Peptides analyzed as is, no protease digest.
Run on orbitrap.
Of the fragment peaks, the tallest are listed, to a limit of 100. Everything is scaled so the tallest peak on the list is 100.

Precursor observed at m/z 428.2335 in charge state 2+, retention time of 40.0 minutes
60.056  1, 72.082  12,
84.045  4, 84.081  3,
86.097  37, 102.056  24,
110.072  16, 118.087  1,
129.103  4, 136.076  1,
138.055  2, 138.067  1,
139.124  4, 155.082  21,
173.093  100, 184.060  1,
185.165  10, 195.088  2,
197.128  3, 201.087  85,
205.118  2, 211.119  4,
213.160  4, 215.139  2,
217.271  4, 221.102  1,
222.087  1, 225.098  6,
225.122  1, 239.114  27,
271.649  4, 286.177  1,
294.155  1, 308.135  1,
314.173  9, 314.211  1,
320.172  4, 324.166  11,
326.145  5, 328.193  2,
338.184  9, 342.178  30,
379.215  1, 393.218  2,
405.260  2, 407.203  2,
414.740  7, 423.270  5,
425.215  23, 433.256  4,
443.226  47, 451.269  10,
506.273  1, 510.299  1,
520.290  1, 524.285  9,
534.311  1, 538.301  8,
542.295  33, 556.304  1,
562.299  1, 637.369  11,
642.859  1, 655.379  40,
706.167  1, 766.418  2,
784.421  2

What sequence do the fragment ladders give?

The 2+ precursor at m/z 428.2335 corresponds to a neutral mass of 854.452 Da.

y series read C-terminus first; origin at water plus a proton (19.018):
y1 118.087: +99.069 = V
y2 205.118: +87.031 = S
y3 342.178: +137.060 = H
y4 443.226: +101.048 = T
y5 542.295: +99.069 = V
y6 655.379: +113.084 = L/I
y7 784.421: +129.042 = E
Spacing between the final y ion and MH+: 71.04 = A

We read the b series from the N-terminus, starting from a proton (1.007):
b2 201.087: +200.080 = a gap that could be A + E, or C + P
b3 314.173: +113.086 = L/I

This spectrum was matched to AELVTHSV, which has a computed mass of 854.450 Da. These steps cannot tell L from I.

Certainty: high
Assigned peaks: a2 at 173.09, b2 at 201.09, y4 at 443.23, y6 at 655.38, immonium L/I at 86.10, y5 at 542.30, y3 at 342.18, int TH at 239.11, immonium E at 102.06, y4-18 at 425.22, immonium H at 110.07, immonium V at 72.08, y6-18 at 637.37, y3-18 at 324.17, int LV-28 at 185.17, int LVTH at 451.27, y5-18 at 524.29, int VTH at 338.18, b3 at 314.17, int HS at 225.10, int THS at 326.15, int VTH-18 at 320.17, int LV at 213.16, immonium E-18 at 84.05, int TH-28 at 211.12, y5^2 at 271.65, y2 at 205.12, y7 at 784.42, y7-18 at 766.42, y6^2 at 328.19, int THS-18 at 308.14, y1 at 118.09, int TH-18 at 221.10, a3 at 286.18